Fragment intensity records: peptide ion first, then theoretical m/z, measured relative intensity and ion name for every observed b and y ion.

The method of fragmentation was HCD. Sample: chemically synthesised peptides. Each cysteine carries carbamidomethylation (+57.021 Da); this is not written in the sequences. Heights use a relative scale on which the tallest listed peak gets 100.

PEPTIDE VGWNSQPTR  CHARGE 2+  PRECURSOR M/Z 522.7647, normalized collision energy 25
945.45/52(y8) 888.43/18(y7) 870.41/2(b8)
702.35/91(y6) 672.31/11(b6) 588.31/65(y5)
544.25/5(b5) 501.28/29(y4) 473.23/13(y8 2+)
457.22/16(b4) 444.72/68(y7 2+) 373.22/100(y3)
351.68/1(y6 2+) 343.18/20(b3) 276.17/3(y2)
175.12/10(y1) 157.10/13(b2)

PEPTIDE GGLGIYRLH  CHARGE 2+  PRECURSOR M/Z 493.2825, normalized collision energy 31
871.51/3(y7) 830.49/10(b8) 758.43/100(y6)
717.40/12(b7) 701.41/25(y5) 588.33/81(y4)
464.77/9(y8 2+) 436.26/25(y7 2+) 425.26/13(y3)
415.75/2(b8 2+) 398.24/3(b5) 379.72/39(y6 2+)
351.21/9(y5 2+) 294.67/2(y4 2+) 285.16/33(b4)
269.16/5(y2) 228.13/13(b3) 156.08/47(y1)
115.05/2(b2)

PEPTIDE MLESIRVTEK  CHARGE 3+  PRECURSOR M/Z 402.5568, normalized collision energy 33
961.53/38(y8) 930.51/2(b8) 832.49/93(y7)
745.46/15(y6) 632.37/18(y5) 537.81/76(y9 2+)
481.27/100(y8 2+) 476.27/11(y4) 416.75/48(y7 2+)
377.20/17(y3) 374.17/2(b3) 373.23/4(y6 2+)
316.69/2(y5 2+) 276.16/16(y2) 245.13/15(b2)
147.11/98(y1)

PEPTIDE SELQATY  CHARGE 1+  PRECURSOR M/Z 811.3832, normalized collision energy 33
630.31/2(b6) 595.31/4(y5) 482.22/22(y4)
354.17/5(y3) 330.17/100(b3) 217.08/60(b2)
182.08/38(y1)

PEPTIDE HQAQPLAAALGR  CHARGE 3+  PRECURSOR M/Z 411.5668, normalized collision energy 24
817.43/2(b8) 768.47/3(y8) 746.39/7(b7)
675.36/10(b6) 671.42/5(y7) 562.27/2(b5)
558.34/92(y6) 487.30/44(y5) 465.22/100(b4)
416.26/24(y4) 409.22/3(b8 2+) 384.74/5(y8 2+)
373.70/9(b7 2+) 345.22/14(y3) 338.18/12(b6 2+)
337.16/4(b3) 281.64/27(b5 2+) 266.12/5(b2)
233.11/14(b4 2+) 232.14/5(y2) 175.12/4(y1)

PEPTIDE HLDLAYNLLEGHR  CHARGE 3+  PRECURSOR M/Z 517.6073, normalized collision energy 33
1001.52/2(y8) 940.49/17(b8) 838.45/13(y7)
827.40/55(b7) 724.41/20(y6) 713.36/32(b6)
707.38/2(y12 2+) 611.33/79(y5) 593.32/3(y10 2+)
550.30/80(b5) 501.26/2(y8 2+) 498.24/100(y4)
479.26/16(b4) 470.75/4(b8 2+) 419.73/2(y7 2+)
414.21/4(b7 2+) 369.20/47(y3) 366.18/7(b3)
362.71/3(y6 2+) 357.18/5(b6 2+) 312.18/4(y2)
306.17/7(y5 2+) 251.15/13(b2) 249.62/2(y4 2+)
240.13/1(b4 2+) 185.10/1(y3 2+) 175.12/25(y1)

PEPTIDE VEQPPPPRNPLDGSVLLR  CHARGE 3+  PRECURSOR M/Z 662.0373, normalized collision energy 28
878.50/7(y16 2+) 814.47/100(y15 2+) 765.94/34(y14 2+)
759.44/5(y7) 717.41/11(y13 2+) 668.89/3(y12 2+)
644.41/7(y6) 357.18/11(b3) 229.12/9(b2)
175.12/1(y1)

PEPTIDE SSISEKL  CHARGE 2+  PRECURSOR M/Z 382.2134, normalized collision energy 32
676.39/10(y6) 589.36/29(y5) 476.27/100(y4)
389.24/16(y3) 295.18/4(y5 2+) 288.16/3(b3)
260.20/91(y2) 175.07/36(b2) 132.10/10(y1)

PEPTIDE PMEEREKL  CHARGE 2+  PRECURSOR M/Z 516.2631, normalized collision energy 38
934.47/100(y7) 900.42/10(b7) 803.43/73(y6)
674.38/26(y5) 545.34/11(y4) 358.14/7(b3)
260.20/8(y2) 229.10/13(b2) 132.10/6(y1)

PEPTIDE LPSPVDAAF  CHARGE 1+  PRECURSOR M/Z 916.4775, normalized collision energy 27
803.39/34(y8) 751.40/63(b8) 706.34/16(y7)
680.36/47(b7) 619.31/100(y6) 609.32/53(b6)
494.30/32(b5) 423.19/3(y4) 395.23/5(b4)
298.18/12(b3) 237.12/2(y2) 211.14/11(b2)